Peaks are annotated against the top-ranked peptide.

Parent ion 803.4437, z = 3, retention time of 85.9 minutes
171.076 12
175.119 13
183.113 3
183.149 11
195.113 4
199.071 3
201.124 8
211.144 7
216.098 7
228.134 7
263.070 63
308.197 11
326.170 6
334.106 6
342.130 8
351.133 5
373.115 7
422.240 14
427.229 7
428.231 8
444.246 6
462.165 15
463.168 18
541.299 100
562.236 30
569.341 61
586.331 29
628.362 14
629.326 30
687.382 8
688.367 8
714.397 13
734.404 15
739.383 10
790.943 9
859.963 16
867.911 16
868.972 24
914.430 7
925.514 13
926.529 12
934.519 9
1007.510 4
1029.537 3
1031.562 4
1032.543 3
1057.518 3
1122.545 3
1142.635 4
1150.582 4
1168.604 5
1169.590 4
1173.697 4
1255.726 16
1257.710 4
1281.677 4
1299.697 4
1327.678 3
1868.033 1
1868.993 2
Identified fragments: 444.246 (y4), 541.299 (y5), 569.341 (b5), 1142.635 (b10), 1255.726 (b11), 628.362 (b11++), 734.404 (b13++), 790.943 (b14++), 1868.033 (b17), 934.519 (b17++), 1031.562 (b19++), 216.098 (y2-H2O), 868.972 (b16-H2O++), 925.514 (b17-H2O++), 308.197 (LPP internal), 326.170 (LDP internal), 422.240 (PPIN internal), 687.382 (PHPELL internal)
Matches:
1) LARLDPHPELLPDLSSLPPINT (0.90)
Elemental formula: C109H178N28O33; Intensity explained: 43%; Protein: Histone-lysine N-methyltransferase EHMT2 (Ehmt2, Q9Z148); Position in protein: 1242-1263; Observed mass: 2407.309 Da; Order taken from the database: L1-D5, P6-L10, P12-D13, S15-L17, I20-T22

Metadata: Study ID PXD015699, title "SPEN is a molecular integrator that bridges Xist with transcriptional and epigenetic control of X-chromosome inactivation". Sample origin: Mus musculus. Experimental condition: material: nuclear extract; extract: GFP-trap immunoprecipitate. Peptides were produced with trypsin as the protease. MS2 spectra: HCD, acquired on Q Exactive HF-X.